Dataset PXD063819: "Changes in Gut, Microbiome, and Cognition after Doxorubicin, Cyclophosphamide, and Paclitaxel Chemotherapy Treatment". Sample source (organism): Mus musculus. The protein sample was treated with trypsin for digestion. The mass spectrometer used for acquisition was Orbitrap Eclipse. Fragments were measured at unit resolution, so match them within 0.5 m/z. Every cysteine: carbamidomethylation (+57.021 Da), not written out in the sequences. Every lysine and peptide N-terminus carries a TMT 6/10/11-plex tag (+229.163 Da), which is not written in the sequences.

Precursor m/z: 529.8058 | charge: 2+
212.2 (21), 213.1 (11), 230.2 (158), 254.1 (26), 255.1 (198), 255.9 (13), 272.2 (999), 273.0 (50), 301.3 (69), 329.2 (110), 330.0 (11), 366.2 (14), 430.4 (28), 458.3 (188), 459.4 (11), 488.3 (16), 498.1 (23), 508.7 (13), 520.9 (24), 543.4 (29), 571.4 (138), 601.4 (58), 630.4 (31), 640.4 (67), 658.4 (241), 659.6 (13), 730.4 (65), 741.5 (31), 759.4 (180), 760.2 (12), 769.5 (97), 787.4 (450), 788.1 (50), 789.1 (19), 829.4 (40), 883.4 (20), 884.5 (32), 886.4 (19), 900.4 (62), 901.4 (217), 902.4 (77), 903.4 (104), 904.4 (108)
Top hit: VELSEPR (confident, 99%)
Monoisotopic mass: 1057.5971 Da
Precursor mass error: -0.0 ppm
Bonds covered: 6 of 6
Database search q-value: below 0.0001
Species: Mus musculus
Residues whose order the peaks leave open: none
Matched peaks: y2-H2O at 254.1, y2-NH3 at 255.1, y2 at 272.2, b1 at 329.2, a2 at 430.4, b2 at 458.3, b2 13C at 459.4, precursor-H2O 2+ at 520.9, a3 at 543.4, b3 at 571.4, y5 at 601.4, a4 at 630.4, b4-H2O at 640.4, b4 at 658.4, b4 13C at 659.6, y6 at 730.4, a5 at 759.4, b5-H2O at 769.5, b5 at 787.4, b6 at 884.5